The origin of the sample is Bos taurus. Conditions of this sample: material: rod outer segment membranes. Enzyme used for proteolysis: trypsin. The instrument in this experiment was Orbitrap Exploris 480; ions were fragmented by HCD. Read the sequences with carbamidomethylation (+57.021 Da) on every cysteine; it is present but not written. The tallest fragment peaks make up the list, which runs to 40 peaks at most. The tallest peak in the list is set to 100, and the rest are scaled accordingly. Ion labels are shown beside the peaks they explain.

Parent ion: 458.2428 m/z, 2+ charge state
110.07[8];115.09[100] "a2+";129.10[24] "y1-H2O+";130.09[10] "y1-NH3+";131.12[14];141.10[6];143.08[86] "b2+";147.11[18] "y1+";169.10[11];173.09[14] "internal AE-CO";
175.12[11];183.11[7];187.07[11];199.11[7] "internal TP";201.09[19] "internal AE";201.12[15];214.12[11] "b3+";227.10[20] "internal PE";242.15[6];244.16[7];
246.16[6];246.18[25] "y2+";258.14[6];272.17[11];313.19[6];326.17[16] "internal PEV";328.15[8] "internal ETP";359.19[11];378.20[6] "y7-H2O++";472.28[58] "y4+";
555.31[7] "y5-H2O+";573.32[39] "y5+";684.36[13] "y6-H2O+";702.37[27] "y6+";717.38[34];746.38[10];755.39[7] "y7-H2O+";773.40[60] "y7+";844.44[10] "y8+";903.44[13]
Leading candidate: AAAETPEVK (prob. 99%)
Modifications: none
Calculated monoisotopic mass: 914.4709 Da
Precursor error: +0.1 ppm
Organism: Bos taurus